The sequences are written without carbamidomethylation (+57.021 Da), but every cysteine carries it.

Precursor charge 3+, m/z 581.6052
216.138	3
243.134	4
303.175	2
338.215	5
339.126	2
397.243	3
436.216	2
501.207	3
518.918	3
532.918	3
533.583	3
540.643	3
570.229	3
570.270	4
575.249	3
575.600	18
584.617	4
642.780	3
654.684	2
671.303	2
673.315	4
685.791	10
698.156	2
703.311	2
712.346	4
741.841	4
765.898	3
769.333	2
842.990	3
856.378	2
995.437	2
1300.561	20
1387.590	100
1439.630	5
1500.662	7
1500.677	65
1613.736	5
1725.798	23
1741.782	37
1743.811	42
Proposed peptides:
1. EILSDDK[+86.0368]HDWDQR: fairly high
Calculated mass: 1741.7907 Da
Precursor mass error: +1.7 ppm
Explained intensity: 57%
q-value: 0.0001
Protein's organism: Mus musculus
Order not shown by the fragments: H8-D9, W10-D11, Q12-R13
Annotated peaks: {"1387.590": "y(10)", "1500.677": "y(11)", "1300.561": "y(9)", "575.600": "precursor-18^3", "685.791": "y(10)-17^2", "1613.736": "y(12)", "243.134": "b(2)", "673.315": "b(6)", "741.841": "y(11)-18^2", "570.270": "b(9)^2", "856.378": "y(6)", "303.175": "y(2)"}

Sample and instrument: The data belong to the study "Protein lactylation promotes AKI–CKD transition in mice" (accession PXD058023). Biological source: Mus musculus. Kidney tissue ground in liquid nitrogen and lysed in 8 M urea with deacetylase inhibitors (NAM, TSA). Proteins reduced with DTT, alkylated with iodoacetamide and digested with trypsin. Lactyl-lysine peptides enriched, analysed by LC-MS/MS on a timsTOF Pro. Experimental condition: material: kidney. Protease: trypsin. Spectra were acquired on timsTOF Pro. Fragment m/z values are singly charged equivalents where a charge could be assigned, and as recorded otherwise.